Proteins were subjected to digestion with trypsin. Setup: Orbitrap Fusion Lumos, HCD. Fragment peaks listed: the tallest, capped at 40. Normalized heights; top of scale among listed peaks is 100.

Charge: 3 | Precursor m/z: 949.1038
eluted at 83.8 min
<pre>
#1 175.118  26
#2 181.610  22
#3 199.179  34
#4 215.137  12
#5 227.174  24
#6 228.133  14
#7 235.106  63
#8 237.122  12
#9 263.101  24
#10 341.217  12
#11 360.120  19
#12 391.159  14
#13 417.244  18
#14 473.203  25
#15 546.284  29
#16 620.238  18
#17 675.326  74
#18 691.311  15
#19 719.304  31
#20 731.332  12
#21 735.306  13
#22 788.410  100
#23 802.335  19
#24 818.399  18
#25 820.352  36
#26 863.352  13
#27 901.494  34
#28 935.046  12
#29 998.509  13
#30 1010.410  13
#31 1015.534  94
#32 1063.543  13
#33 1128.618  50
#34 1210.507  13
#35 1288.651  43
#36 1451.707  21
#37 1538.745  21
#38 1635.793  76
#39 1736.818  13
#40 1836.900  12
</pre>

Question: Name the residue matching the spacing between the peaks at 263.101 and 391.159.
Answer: Taking the difference yields 128.058, in agreement with glutamine (Q), residue mass 128.059.

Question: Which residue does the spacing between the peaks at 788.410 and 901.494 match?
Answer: Delta = 113.084; match: leucine or isoleucine (L/I) (residue mass 113.084).

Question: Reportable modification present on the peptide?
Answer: Yes (oxidation on M6, oxidation on M8 and carbamidomethylation on C14).

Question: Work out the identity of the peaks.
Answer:
* 175.12 = y1 +R
* 417.24 = y3 +LE
* 546.28 = y4 +E
* 675.33 = y5 +E
* 788.41 = y6 +I
* 901.49 = y7 +L
* 1015.53 = y8 +N
* 1128.62 = y9 +L
* 1288.65 = y10 +C[+57.0215]
* 1451.71 = y11 +Y
* 1538.75 = y12 +S
* 1635.79 = y13 +P
* 818.40 = y13^2
* 263.10 = b2 +DF
* 391.16 = b3 +Q
* 863.35 = b7
* 1210.51 = b10 +M[+15.9949]VT
* 998.51 = y8-NH3
* 235.11 = a2
* 199.18 = int LI-CO
* 227.17 = int LI
* 228.13 = int LN
* 341.22 = int LNL
* 360.12 = int PDM[+15.9949]
* 473.20 = int PDM[+15.9949]I
* 620.24 = int PDM[+15.9949]IM[+15.9949]
* 719.30 = int PDM[+15.9949]IM[+15.9949]V
* 735.31 = int PSYC[+57.0215]LN

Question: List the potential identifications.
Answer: {"DFQPDM[+15.9949]IM[+15.9949]VTPSYC[+57.0215]LNLIEELER": 0.99}

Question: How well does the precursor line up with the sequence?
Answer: Calculation gives m/z 949.1079, hence an error of -4.4 ppm.

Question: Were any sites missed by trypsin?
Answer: None.